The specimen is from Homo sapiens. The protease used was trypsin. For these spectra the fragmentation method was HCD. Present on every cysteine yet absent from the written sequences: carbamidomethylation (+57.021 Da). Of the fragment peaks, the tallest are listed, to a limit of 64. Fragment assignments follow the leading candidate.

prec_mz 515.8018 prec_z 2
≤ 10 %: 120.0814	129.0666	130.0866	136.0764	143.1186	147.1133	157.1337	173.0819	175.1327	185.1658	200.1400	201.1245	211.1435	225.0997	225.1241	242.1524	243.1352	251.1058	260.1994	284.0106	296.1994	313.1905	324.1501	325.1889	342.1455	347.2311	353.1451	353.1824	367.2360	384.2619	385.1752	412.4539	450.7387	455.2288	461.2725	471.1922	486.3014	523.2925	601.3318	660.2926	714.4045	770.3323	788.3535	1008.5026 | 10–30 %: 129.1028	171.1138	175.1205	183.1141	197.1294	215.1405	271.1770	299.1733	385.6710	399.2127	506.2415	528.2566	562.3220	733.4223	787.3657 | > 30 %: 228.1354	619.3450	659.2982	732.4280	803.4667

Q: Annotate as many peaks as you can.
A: y1 147.11; y2 260.20; y3 347.23; y4 461.27; y5 562.32; y6 619.35; y7 732.43; y8 803.47; b2 129.07; b3 228.14; b4 299.17; y1-H2O 129.10; y1-NH3 130.09; y6-H2O 601.33; a3 200.14; a4 271.18; int AV-CO 143.12; int AV 171.11; int SL-H2O 183.11; int SL 201.12; int AVA 242.15

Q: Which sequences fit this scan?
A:
  GAVALGTNSLK	99%

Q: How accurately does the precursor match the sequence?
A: Against the calculated m/z of 515.7982, the error is +7.0 ppm.

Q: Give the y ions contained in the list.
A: y1, y2, y3, y4, y5, y6, y7 and y8.

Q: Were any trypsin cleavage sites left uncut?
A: None were missed.

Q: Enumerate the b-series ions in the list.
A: b2, b3 and b4.